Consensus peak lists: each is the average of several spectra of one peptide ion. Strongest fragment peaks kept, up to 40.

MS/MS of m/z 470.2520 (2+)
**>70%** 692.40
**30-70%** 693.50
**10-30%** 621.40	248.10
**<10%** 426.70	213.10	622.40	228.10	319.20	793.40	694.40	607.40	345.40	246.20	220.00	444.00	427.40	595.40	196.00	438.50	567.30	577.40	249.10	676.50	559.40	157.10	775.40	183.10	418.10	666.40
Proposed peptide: SC[Carbamidomethyl]AYLVVK
Chance of being right: 0.99
Other candidates: none in contention
Modifications: carbamidomethylation on C2 | Chemical formula: C42H70N10O12S | Protein: Enterobactin synthase component E (entE, P10378) | Residues: 474-481 | Organism: Escherichia coli | Residues the ladder does not order: Y4-L5
Identified fragments: 246.20 y(2) | 345.40 y(3) | 621.40 y(5) | 692.40 y(6) | 426.70 y(7)^2 | 248.10 b(2) | 319.20 b(3) | 595.40 b(5) | 793.40 b(7) | 228.10 y(2)-H2O | 775.40 b(7)-H2O | 220.00 a(2) | 567.30 a(5) | 622.40 y(5)+i | 693.50 y(6)+i

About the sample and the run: Origin (species): Escherichia coli. Fragmentation mode: CID. Fragments were measured at unit resolution, so match them within 0.5 m/z.